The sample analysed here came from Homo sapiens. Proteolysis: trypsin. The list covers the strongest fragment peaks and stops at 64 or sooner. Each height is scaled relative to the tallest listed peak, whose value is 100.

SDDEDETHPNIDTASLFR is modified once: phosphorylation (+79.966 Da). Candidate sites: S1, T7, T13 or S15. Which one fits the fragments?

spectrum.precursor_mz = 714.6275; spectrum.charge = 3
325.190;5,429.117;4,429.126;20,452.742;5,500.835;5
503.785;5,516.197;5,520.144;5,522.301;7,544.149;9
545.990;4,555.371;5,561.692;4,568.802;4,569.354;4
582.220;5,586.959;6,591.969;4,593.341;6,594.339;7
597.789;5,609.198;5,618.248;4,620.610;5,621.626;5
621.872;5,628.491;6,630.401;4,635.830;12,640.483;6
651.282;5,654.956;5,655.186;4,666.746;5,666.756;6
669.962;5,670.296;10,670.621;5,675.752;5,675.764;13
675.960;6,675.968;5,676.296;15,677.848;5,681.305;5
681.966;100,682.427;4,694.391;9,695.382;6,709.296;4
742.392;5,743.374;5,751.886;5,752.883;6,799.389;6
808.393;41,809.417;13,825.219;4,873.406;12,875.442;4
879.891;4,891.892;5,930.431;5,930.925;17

Fits S1, not T7: y14^2 at 808.393 and y16^2 at 930.431. The modification must be on S1, not on T13, to fit y11^2 at 635.830, y14^2 at 808.393 and y7 at 809.417. The ions y11^2 at 635.830, y14^2 at 808.393 and y7 at 809.417 fit S1 and not S15. The peptide is S[+79.9663]DDEDETHPNIDTASLFR; the site is S1.

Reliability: 98%
Explained peaks:
  325.190 internal PNI
  429.126 b4-98
  452.742 y8-18^2
  522.301 y4
  544.149 b5-98
  561.692 b10-98^2
  593.341 y5
  618.248 b11-98^2
  635.830 y11^2
  675.752 b12-98^2
  677.848 y12-17^2
  681.966 prec-98^3
  694.391 y6
  799.389 y14-18^2
  808.393 y14^2
  809.417 y7
  930.431 y16^2